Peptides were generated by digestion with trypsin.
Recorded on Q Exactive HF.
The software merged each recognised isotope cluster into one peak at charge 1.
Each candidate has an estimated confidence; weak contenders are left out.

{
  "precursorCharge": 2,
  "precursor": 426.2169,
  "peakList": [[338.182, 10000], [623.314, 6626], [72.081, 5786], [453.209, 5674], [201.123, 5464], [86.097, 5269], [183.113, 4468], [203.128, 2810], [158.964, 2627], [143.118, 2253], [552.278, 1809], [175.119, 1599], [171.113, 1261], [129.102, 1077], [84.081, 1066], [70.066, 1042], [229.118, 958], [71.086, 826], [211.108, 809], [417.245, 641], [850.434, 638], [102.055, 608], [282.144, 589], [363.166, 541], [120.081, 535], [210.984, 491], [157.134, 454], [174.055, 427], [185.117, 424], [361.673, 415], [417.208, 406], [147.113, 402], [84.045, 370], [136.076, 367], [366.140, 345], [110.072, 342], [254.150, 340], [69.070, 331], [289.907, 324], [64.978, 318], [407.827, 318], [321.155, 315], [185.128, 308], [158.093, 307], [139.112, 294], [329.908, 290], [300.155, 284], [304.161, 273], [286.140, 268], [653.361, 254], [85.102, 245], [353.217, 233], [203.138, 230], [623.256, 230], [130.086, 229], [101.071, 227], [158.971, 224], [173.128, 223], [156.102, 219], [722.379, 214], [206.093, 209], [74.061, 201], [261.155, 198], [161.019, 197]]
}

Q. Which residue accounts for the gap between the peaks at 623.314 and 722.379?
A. Spacing 99.065 -> valine (V), residue mass 99.068.

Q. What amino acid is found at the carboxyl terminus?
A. R (arginine).

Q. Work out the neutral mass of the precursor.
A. Subtract 1.00728 from the m/z and multiply the result by 2: 850.419 Da.

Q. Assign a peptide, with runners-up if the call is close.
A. EVAVDYR
ID confidence: 0.99
Not ruled out: n/a

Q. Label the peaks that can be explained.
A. 72.08 is Imm-V, 84.05 is Imm-E-18, 102.06 is a1, 136.08 is Imm-Y, 143.12 is int. VA-28, 158.09 is y1-17, 171.11 is int. VA, 175.12 is y1, 201.12 is a2, 211.11 is b2-18, 229.12 is b2, 282.14 is b3-18, 286.14 is int. AVD, 300.16 is b3, 321.16 is y2-17, 338.18 is y2, 417.21 is precursor-18^2+, 453.21 is y3, 552.28 is y4, 623.31 is y5, 722.38 is y6

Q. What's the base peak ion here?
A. The peak at m/z 338.182 is the ion y2, which here means the last 2 residues (YR), charge 1+.

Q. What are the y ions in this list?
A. y1, y2, y3, y4, y5 and y6.

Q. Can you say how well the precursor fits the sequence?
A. Theoretical m/z = 426.2165, thus error = +0.9 ppm.